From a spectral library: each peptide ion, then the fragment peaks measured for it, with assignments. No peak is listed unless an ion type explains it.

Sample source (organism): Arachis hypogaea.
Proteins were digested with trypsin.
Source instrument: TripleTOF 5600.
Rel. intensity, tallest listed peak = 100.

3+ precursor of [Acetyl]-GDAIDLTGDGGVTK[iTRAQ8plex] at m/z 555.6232
- 201.124 25 [internal-VT]
- 215.068 41 [b2]
- 229.122 19 [internal-ID]
- 258.108 43 [a3]
- 286.105 77 [b3]
- 399.183 21 [b4]
- 451.324 61 [y1]
- 514.226 13 [b5]
- 552.361 100 [y2]
- 651.431 16 [y3]
- 765.485 11 [y5]
Confidence: high, 99%

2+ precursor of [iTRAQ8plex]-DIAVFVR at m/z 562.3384
- 175.122 62 [y1]
- 257.163 15 [y2-NH3]
- 392.241 32 [a1]
- 404.230 15 [y3-NH3]
- 420.239 100 [b1]
- 533.329 31 [b2]
- 591.369 20 [y5]
- 604.365 41 [b3]
- 703.421 32 [b4]
- 704.440 69 [y6]
Confidence: high, 99%

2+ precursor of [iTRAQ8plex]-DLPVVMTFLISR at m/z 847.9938
- 175.118 3 [y1]
- 296.199 2 [internal-PVV]
- 420.238 32 [b1]
- 505.336 2 [a2]
- 533.321 10 [b2]
- 729.445 2 [b4]
- 736.436 2 [y6]
- 828.513 3 [b5]
- 867.485 2 [y7]
- 1162.658 25 [y10]
- 1275.764 10 [y11]
- 1694.980 100 [prec]
Confidence: high, 99%

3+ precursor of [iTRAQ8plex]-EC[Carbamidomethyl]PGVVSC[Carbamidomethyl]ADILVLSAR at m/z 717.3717
- 175.118 51 [y1]
- 305.215 37 [cleaved tag]
- 333.190 25 [y3]
- 434.254 100 [b1]
- 594.297 34 [b2]
- 658.433 29 [y6]
- 748.371 77 [b4]
- 847.417 41 [b5]
- 946.489 38 [b6]
- 1117.602 31 [y10]
- 1204.651 39 [y11]
Confidence: high, 99%